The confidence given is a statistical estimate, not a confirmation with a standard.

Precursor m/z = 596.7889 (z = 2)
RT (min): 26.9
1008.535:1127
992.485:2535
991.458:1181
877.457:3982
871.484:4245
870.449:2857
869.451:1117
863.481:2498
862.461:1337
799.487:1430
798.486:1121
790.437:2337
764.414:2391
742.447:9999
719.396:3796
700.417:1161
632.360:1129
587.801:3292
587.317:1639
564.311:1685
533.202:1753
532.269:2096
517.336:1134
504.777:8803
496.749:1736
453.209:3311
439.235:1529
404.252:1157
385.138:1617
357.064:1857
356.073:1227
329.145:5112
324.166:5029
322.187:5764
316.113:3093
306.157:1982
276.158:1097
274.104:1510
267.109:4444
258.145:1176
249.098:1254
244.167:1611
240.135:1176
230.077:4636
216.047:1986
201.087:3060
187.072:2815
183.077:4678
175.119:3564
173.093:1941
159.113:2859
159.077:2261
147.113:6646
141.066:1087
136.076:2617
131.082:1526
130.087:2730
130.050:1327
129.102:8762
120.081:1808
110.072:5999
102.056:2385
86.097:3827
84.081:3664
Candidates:
- [Acetyl]-SADSASDLKEK (near certain, 99%)
Modifications: acetylation on the N-terminus
Explained intensity: 38%
Backbone bonds with an ion: 10 of 10
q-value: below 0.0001
Observed mass: 1191.563 Da
Order taken from the database: none
Interpreted peaks: 129.10 y1-H2O; 147.11 y1; 183.08 b2-H2O; 877.46 y8; 86.10 Imm-L/I; 719.40 y6; 84.08 Imm-K-NH3; 316.11 b3; 201.09 b2; 130.09 y1-NH3; 992.49 y9; 102.06 a1; 790.44 y7; 532.27 y10++; 173.09 a2; 496.75 y9++; 385.14 b4-H2O; 439.24 y8++; 274.10 int. ADS; 130.05 b1; 258.15 y2-H2O; 404.25 y3; 517.34 y4; 632.36 y5; 276.16 y2

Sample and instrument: Organism: Ectocarpus siliculosus. Sample conditions: strain: Ec32; material: histones from isolated nuclei; extract: acid-extracted histones, SDS-PAGE gel band, protease digest. Enzymatic digestion was performed using trypsin. Mass spectrometer Q Exactive HF-X, fragmentation HCD.